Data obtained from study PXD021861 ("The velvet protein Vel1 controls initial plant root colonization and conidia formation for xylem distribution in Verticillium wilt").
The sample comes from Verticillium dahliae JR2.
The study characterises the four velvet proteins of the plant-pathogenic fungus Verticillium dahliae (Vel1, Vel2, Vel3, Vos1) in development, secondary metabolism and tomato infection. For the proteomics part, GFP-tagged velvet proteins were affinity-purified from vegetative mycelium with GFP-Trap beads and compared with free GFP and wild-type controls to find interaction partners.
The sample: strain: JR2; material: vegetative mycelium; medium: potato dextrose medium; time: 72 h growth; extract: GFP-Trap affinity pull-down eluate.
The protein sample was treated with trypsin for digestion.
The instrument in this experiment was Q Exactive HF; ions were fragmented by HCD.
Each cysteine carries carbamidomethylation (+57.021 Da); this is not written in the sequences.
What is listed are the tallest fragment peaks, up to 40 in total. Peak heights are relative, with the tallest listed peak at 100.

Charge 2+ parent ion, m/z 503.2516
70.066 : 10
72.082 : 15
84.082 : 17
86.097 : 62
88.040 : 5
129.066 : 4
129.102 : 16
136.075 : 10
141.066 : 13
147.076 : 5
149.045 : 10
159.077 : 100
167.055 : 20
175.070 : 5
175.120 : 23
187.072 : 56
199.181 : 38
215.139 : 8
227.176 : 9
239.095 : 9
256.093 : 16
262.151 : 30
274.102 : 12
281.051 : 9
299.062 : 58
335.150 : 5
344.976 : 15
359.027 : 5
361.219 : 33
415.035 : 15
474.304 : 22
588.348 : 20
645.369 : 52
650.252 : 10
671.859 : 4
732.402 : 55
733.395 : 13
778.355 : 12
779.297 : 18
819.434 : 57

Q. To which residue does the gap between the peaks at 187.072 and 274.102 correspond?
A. The difference is 87.030, which corresponds to serine (S), residue mass 87.032.

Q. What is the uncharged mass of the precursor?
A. 1004.489 Da [(m/z − 1.00728) × 2].

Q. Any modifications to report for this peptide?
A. No modification to report.

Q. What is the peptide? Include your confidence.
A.
1) DASSGNLVSR, 0.99

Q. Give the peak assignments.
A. 159.077 [a2]; 86.097 [immonium L/I]; 819.434 [y8]; 187.072 [b2]; 732.402 [y7]; 645.369 [y6]; 361.219 [y3]; 262.151 [y2]; 175.120 [y1]; 474.304 [y4]; 588.348 [y5]; 256.093 [b3-H2O]; 72.082 [immonium V]; 274.102 [b3]; 147.076 [SS-CO internal]; 175.070 [SS internal]; 88.040 [a1]

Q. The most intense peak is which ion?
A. m/z 159.077 is identified as a2, representing the first 2 residues (DA), charge 1+, minus CO.

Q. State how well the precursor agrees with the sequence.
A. Referenced to the computed m/z of 503.2516, the error is 0.0 ppm.